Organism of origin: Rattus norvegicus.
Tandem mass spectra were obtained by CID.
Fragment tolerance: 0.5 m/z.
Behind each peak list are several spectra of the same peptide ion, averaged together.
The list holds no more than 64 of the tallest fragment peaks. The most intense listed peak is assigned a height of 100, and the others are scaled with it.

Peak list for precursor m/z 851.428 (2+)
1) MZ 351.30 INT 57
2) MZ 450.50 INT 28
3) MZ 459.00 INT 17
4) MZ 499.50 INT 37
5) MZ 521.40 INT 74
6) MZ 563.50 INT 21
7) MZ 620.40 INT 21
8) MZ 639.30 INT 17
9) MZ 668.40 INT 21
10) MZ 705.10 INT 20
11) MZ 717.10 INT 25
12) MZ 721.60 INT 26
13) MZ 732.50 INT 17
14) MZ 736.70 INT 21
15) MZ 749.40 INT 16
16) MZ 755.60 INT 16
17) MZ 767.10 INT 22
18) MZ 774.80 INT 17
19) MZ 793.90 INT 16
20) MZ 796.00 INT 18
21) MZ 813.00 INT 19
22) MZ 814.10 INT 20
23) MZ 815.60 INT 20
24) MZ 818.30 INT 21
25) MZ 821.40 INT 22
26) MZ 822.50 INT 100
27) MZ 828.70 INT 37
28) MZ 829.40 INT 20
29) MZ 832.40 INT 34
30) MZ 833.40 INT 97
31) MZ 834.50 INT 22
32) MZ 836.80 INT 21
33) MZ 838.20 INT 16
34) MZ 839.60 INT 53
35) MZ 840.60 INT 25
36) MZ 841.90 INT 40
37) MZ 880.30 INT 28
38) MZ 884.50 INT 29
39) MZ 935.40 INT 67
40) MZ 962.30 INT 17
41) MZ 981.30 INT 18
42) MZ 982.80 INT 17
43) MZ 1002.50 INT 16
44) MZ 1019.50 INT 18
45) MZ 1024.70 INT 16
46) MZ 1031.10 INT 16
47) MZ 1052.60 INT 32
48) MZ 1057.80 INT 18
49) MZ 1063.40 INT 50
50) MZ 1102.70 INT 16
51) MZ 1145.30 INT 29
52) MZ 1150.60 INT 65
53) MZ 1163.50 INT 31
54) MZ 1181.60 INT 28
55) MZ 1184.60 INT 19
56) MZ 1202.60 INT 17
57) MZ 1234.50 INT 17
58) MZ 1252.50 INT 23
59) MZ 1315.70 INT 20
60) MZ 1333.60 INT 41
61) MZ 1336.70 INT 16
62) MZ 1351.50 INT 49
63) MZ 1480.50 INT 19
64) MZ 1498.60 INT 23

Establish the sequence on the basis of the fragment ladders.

Converting the precursor at m/z 851.428 (2+) to neutral mass gives 1700.841 Da.

y series (read from the C-terminus; start 19.018, water plus a proton):
y? 351.30: +332.28 = an unread stretch
y? 450.50: +99.20 = V
y? 521.40: +70.90 = A
y? 620.40: +99.00 = V
y? 721.60: +101.20 = T
y? 822.50: +100.90 = T
y? 935.40: +112.90 = L/I
y? 1063.40: +128.00 = K/Q
y? 1150.60: +87.20 = S
y? 1336.70: +186.10 = W
End of the y ladder to MH+: 365.15 = an unread stretch

b ions read from the N-terminal end; the starting point is a proton (1.007):
b? 639.30: +638.29 = an unread stretch
b? 767.10: +127.80 = K/Q
b? 880.30: +113.20 = L/I
b? 981.30: +101.00 = T
b? 1181.60: +200.30 = perhaps A + E, or C + P, or L/I + S, or T + V (order unknown)
b? 1252.50: +70.90 = A
b? 1351.50: +99.00 = V
b? 1498.60: +147.10 = F
Delta (MH+ - H2O - last b): 185.24 = perhaps A + N, or G + K/Q (order unknown)

Result: {365.15}WS(K/Q)LTTVAVF{185.24}, incomplete where a mass is shown. Mass does not tell L from I, so L stands for either.

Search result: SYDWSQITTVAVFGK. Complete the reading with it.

365.15 = SYD (calculated 365.122)
185.24 = GK (calculated 185.116)
Total: 1700.841 Da calculated, 1700.841 Da from the precursor.

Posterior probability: 0.99
Identified fragments:
mz,ion
351.30,y3
450.50,y4
521.40,y5
620.40,y6
639.30,b5
721.60,y7
749.40,b6-H2O
767.10,b6
822.50,y8
880.30,b7
935.40,y9
981.30,b8
1063.40,y10
1150.60,y11
1163.50,b10-H2O
1181.60,b10
1234.50,b11-H2O
1252.50,b11
1333.60,b12-H2O
1336.70,y12
1351.50,b12
1498.60,b13